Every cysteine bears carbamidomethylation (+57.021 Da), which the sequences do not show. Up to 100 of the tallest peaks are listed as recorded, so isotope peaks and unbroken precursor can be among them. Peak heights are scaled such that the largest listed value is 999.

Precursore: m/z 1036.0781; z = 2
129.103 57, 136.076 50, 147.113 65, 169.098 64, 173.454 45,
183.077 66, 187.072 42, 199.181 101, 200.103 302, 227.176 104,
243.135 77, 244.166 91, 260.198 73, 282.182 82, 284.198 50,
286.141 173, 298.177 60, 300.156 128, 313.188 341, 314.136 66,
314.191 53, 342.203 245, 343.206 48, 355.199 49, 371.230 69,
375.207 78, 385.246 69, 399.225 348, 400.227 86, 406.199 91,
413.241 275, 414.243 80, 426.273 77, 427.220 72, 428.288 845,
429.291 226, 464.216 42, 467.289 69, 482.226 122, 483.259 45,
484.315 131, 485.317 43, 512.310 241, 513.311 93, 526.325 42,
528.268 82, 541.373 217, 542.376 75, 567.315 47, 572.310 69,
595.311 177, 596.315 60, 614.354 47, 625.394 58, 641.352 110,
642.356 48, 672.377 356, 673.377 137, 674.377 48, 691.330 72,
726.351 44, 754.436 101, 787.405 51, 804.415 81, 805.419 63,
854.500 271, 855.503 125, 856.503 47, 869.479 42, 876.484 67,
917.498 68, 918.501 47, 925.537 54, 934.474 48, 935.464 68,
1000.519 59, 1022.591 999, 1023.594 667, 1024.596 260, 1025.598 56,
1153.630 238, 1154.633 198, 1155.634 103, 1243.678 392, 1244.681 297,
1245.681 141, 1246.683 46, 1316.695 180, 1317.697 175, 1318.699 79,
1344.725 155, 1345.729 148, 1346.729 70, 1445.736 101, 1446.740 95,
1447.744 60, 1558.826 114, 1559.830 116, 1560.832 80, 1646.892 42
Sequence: AQLLSTLTPVIFDPTVMPK
P(correct): 99%
Competing matches: none
Mods: none
Matched intensity: 28%
Backbone bonds with an ion: 13 of 18
Peak assignments:
- y1+, 147.11
- y2+, 244.17
- y3+, 375.21
- y6+, 672.38
- y7+, 787.41
- y8+, 934.47
- y11+, 1243.68
- y12+, 1344.73
- b2+, 200.10
- b3+, 313.19
- b4+, 426.27
- b6+, 614.35
- b9+, 925.54
- y1-H2O+, 129.10
- b2-NH3+, 183.08
- int(TPV), 298.18
- int(DPT), 314.14
- int(TLTP), 413.24
- int(PVIFD), 572.31
- b3+ iso1, 314.19
- int(TLTP) iso1, 414.24
- y6+ iso1, 673.38
- y6+ iso2, 674.38
- y11+ iso1, 1244.68
- y11+ iso2, 1245.68
- y11+ iso3, 1246.68
- y12+ iso1, 1345.73
- y12+ iso2, 1346.73

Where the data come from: Recorded for this sample: organism: mouse cecal microbiota; treatment: 100% U-13C glucose labelling; medium: deoxygenated M9 medium with 0.3 g/L sodium thioglycolate; setting: anaerobic incubation. Enzyme used for proteolysis: trypsin. For these measurements the instrument was Orbitrap Fusion Lumos and fragmentation was done by HCD.